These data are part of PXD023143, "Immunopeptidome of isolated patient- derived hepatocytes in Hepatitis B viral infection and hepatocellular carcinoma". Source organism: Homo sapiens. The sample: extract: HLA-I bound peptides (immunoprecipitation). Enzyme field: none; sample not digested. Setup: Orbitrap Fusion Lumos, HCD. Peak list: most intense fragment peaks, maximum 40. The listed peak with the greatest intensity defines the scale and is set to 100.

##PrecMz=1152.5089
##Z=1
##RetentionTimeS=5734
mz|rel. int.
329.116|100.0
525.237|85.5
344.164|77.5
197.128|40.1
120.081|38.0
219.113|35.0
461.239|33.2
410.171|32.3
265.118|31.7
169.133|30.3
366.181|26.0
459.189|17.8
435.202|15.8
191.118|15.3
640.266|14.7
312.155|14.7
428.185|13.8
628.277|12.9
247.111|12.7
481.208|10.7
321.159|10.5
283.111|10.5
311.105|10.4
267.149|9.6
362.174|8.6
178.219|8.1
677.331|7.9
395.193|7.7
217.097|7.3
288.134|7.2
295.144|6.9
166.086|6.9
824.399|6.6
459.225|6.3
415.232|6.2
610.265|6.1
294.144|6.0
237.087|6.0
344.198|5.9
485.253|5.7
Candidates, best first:
  FAFFDPVM(+15.99)Y (0.99)
Mods: oxidation on M8
Monoisotopic mass: 1151.4998 Da
Error: +1.6 ppm
Backbone bonds with an ion: 6 of 8
Protein: E3 ubiquitin-protein ligase UBR5 (UBR5, O95071)
Location: 2568-2576
Organism: Homo sapiens
Measured neutral mass: 1151.502 Da
Order not fixed by the main ion series: F1-A2, M8-Y9
Assigned peaks:
120.08 imm F
169.13 PV-28 internal
191.12 a2
197.13 PV internal
219.11 b2
247.11 VM(+15.99) internal
265.12 y2-64
267.15 FF-28 internal
295.14 FF internal
311.11 y2-18
312.16 DPV internal
329.12 y2
344.16 PVM(+15.99) internal
366.18 b3
410.17 FFD internal
428.19 y3
459.19 DPVM(+15.99) internal
459.23 FDPV internal
461.24 y4-64
481.21 AFFD internal
525.24 y4
610.27 b5-18
628.28 b5
640.27 y5
824.40 b7